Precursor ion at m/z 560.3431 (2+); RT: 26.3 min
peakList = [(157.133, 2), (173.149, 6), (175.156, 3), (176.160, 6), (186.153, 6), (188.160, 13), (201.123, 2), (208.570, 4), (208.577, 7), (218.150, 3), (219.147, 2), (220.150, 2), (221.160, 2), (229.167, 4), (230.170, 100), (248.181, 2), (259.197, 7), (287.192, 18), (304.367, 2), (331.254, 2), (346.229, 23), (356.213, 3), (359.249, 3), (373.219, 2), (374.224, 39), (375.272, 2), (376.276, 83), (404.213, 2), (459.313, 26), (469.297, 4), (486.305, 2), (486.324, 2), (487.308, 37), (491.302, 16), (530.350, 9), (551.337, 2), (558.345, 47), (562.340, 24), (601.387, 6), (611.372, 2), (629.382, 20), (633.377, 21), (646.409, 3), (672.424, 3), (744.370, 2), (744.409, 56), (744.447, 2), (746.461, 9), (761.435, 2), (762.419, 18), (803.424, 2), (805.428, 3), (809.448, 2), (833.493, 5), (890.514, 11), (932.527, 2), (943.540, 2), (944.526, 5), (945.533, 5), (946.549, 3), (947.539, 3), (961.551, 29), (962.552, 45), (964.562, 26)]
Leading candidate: [TMT6plex]-GSLAADK[TMT6plex]
Probability: 99%
Lower-ranked matches: nothing close
Formula: C43[13C]8H88N10[15N]2O15; Calculated monoisotopic mass: 1118.6701 Da; Share of listed intensity explained: 70%; Backbone bonds with an ion: 6 of 6; From protein: Peroxisomal multifunctional enzyme type 2 (HSD17B4, P51659); Location: 51-57; Taxon: Homo sapiens; Precursor neutral mass: 1118.672 Da; Residues the ladder does not order: none
Fragment assignments: 201.123 internal-SL | 230.170 whole tag | 259.197 a1 | 287.192 b1 | 346.229 a2 | 356.213 b2-H2O | 359.249 y1-NH3 | 374.224 b2 | 376.276 y1 | 459.313 a3 | 469.297 b3-H2O | 487.308 b3 | 491.302 y2 | 530.350 a4 | 551.337 precursor-H2O++ | 558.345 b4 | 562.340 y3 | 601.387 a5 | 611.372 b5-H2O | 629.382 b5 | 633.377 y4 | 744.409 b6 | 746.461 y5 | 833.493 y6

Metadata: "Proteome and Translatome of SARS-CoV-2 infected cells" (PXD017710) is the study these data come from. The analysed material came from Homo sapiens. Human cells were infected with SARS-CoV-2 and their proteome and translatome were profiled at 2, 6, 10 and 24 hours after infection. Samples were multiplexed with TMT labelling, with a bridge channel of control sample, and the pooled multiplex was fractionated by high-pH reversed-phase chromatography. Sample conditions: run type: fraction series; material: cells; fraction: 4. Digestion was done with trypsin. Acquired on Q Exactive HF with HCD.